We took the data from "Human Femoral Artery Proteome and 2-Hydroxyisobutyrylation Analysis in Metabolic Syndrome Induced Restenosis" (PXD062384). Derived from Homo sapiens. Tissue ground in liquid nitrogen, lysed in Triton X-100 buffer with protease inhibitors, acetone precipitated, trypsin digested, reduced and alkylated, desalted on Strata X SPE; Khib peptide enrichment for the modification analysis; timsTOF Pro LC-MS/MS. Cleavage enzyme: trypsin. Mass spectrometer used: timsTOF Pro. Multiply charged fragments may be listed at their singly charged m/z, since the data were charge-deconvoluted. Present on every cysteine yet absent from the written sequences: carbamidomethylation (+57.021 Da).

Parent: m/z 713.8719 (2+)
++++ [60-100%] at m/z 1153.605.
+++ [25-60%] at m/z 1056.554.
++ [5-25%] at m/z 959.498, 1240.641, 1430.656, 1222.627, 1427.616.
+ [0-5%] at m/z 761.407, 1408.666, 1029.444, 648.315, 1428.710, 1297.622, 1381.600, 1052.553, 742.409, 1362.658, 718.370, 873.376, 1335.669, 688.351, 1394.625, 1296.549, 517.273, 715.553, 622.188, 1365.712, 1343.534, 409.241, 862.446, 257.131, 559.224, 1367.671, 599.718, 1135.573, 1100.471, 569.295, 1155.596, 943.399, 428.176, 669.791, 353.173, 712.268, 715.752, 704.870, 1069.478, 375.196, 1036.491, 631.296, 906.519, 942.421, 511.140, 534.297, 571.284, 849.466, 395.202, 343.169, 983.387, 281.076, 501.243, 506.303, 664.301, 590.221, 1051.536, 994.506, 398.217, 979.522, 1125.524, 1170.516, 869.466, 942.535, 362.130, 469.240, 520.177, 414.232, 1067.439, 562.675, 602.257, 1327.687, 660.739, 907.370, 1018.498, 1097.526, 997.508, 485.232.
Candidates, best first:
#1 VSSPPPTIMQQNK, very high, 99%
Modifications: none
Theoretical neutral mass: 1425.7286 Da
Error: +0.5 ppm
Bonds covered: 8 of 12
Observed mass: 1425.729 Da
Annotated peaks: 517.273 (y4), 648.315 (y5), 704.870 (parent-H2O(2+)), 761.407 (y6), 862.446 (y7), 959.498 (y8), 1056.554 (y9), 1153.605 (y10), 1222.627 (y11-H2O), 1240.641 (y11)